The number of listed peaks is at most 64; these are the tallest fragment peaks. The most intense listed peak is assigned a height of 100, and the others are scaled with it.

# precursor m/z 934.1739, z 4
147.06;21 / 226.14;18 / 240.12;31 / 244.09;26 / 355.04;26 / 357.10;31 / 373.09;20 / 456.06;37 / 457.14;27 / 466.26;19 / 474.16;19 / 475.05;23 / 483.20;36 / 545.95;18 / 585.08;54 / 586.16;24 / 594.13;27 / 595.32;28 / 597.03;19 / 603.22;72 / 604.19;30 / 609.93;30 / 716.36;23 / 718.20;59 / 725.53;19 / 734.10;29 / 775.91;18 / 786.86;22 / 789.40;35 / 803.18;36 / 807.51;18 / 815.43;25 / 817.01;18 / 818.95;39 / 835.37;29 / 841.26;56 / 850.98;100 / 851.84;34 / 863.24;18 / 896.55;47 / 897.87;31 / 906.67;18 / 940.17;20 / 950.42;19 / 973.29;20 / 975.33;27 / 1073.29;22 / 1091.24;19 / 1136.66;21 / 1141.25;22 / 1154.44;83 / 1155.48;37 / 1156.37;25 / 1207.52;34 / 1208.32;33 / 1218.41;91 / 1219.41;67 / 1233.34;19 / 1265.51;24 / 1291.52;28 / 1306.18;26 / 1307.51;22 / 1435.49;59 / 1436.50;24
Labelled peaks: nothing assigned
Interpretation: no confident match
Observed mass: 3732.666 Da

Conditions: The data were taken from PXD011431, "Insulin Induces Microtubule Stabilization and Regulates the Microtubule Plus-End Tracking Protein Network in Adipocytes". The study's record names Rattus norvegicus and Mus musculus. The study asks how insulin regulates microtubules and the plus-end tracking protein network, centred on CLASP2 and G2L1, in 3T3-L1 adipocytes. Targeted phosphoproteomics of immunoprecipitated proteins in insulin-treated versus untreated cells, and G2L1 interactome studies, were done by gel-based LC-MS. Low-resolution MS/MS; allow 0.5 m/z on fragment masses.